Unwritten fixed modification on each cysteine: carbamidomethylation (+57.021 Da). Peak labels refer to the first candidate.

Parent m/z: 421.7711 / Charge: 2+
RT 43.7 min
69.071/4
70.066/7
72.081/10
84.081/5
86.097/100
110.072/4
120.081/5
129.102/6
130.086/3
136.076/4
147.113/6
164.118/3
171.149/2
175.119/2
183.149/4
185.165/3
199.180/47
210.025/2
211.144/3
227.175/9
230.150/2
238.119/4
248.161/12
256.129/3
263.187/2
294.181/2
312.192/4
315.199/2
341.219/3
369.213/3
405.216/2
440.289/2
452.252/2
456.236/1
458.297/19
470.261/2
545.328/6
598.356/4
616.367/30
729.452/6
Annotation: 147.11 y(1), 248.16 y(2), 458.30 y(4), 545.33 y(5), 616.37 y(6), 729.45 y(7), 227.18 b(2), 129.10 y(1)-H2O, 130.09 y(1)-NH3, 230.15 y(2)-H2O, 440.29 y(4)-H2O, 598.36 y(6)-H2O, 199.18 a(2), 183.15 int PI-CO, 211.14 int PI, 238.12 int ASP-H2O, 256.13 int ASP, 294.18 int PIT-H2O, 312.19 int PIT, 369.21 int IASP, 70.07 imm P, 84.08 imm K-NH3, 86.10 imm L/I
Interpretation: IIASPITK
Reliability: 99%
Next best: nothing close
Molecular formula: C39H71N9O11; Monoisotopic mass: 841.5273 Da; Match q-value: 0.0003; Protein match: Putative chorismate binding enzyme (PBR_0201, D8DV43); Residues: 161-168; Neutral mass: 841.528 Da

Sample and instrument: The specimen is from Segatella baroniae B14. Conditions of this sample: strain: B14; material: cells; medium: M2-B. The digestion used trypsin. Acquired on Q Exactive HF with HCD.